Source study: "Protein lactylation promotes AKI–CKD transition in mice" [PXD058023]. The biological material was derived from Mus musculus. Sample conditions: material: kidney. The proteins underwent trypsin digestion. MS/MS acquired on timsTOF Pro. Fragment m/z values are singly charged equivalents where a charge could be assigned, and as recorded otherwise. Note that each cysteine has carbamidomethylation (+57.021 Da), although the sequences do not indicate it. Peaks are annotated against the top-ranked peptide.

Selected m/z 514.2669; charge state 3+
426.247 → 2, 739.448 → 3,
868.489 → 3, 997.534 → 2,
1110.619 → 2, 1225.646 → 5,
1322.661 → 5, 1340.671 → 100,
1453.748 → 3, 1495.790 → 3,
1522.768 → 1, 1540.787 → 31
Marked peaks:
426.247  y(4)
739.448  y(6) +K(+86.04)V
868.489  y(7) +E
997.534  y(8) +E
1110.619  y(9) +L
1225.646  y(10) +D
1340.671  y(11) +D
1453.748  y(12) +I
1322.661  y(11)-H2O
1540.787  precursor
Putative IDs: {"SIDDLEEK(+86.04)VAHAK": "highly likely, 90%"}
Mods: hydroxyisobutyrylation on K8
Theoretical neutral mass: 1539.7781 Da
Matched intensity: 98%
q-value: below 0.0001
Neutral mass: 1539.779 Da
Stretches of unproven order: K8-V9, A10-K13